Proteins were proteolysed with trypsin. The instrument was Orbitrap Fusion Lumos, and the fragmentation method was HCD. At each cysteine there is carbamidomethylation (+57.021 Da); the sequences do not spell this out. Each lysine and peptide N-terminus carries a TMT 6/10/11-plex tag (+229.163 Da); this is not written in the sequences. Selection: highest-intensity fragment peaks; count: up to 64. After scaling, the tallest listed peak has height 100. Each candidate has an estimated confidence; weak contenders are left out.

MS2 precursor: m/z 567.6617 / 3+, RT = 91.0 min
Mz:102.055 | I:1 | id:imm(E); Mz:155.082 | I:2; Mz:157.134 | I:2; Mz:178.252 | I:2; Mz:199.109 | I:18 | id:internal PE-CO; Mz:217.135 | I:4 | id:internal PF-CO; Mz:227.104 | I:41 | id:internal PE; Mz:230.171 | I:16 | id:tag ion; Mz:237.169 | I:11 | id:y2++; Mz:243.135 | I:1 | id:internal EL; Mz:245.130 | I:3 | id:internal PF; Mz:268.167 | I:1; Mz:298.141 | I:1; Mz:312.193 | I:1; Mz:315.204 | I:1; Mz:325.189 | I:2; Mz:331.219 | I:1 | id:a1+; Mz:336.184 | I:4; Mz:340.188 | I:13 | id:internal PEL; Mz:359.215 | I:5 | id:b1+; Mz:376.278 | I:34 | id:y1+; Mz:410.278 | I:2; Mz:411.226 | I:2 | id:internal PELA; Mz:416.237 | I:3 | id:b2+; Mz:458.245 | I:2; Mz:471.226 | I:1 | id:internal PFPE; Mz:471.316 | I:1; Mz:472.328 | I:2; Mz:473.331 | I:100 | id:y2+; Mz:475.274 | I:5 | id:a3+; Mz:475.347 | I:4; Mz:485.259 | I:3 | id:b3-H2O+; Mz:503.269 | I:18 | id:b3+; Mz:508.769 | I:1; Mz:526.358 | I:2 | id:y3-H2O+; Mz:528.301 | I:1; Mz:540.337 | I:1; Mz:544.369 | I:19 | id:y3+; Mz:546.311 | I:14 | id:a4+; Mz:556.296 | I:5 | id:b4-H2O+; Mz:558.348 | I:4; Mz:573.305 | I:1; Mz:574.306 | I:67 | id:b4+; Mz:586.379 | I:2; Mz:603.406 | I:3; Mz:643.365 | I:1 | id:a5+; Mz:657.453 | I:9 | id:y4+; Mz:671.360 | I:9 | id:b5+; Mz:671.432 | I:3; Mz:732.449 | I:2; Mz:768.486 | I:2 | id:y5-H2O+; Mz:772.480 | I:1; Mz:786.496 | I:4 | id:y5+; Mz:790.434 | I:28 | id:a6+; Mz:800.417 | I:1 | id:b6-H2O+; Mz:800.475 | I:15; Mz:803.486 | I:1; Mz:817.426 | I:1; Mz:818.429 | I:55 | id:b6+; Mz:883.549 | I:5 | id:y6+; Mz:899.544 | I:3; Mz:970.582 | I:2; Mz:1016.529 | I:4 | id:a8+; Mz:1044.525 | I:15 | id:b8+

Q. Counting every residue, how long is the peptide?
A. The peptide has 12 residues.

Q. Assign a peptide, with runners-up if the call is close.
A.
* EGSAPFPELAPK (0.99)